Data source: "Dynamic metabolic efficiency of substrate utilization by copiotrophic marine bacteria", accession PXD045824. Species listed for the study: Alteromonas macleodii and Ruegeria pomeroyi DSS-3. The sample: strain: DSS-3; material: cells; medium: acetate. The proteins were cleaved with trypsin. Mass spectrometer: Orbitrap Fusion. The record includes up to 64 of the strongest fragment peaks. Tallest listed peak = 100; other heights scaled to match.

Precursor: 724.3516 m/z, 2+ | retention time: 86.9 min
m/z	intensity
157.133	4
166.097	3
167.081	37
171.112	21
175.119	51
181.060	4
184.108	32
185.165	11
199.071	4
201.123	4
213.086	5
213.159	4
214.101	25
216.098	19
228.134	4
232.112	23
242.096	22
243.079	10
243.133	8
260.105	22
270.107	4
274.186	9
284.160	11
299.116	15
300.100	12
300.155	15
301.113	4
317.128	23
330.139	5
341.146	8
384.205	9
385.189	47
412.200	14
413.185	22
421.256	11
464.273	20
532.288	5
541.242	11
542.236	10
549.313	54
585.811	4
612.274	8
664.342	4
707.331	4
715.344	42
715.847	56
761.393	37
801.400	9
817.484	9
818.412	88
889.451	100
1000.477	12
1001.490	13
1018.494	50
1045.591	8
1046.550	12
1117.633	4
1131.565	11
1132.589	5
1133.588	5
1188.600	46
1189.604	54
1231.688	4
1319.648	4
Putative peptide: QMGLEAGPDQFVR
Estimated probability: 99%
Molecular formula: C62H98N18O20S | Calculated monoisotopic mass: 1446.6925 Da | Precursor mass error: -2.7 ppm | Bond coverage: 12 of 12 | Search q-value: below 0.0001 | Organism: Ruegeria pomeroyi | Precursor neutral mass: 1446.689 Da | Order not fixed by the main ion series: none
Labelled peaks: 175.12: y1+, 274.19: y2+, 421.26: y3+, 549.31: y4+, 664.34: y5+, 761.39: y6+, 818.41: y7+, 889.45: y8+, 1018.49: y9+, 1131.57: y10+, 1188.60: y11+, 1319.65: y12+, 260.11: b2+, 317.13: b3+, 532.29: y4-NH3+, 1000.48: y9-H2O+, 242.10: b2-H2O+, 243.08: b2-NH3+, 299.12: b3-H2O+, 300.10: b3-NH3+, 412.20: b4-H2O+, 413.19: b4-NH3+, 541.24: b5-H2O+, 612.27: b6-H2O+, 232.11: a2+, 715.34: parent-H2O++, 715.85: parent-NH3++, 171.11: internal-GL, 213.09: internal-PD, 243.13: internal-LE, 270.11: internal-GPD, 300.16: internal-GLE, 341.15: internal-PDQ, 1189.60: y11+ isotope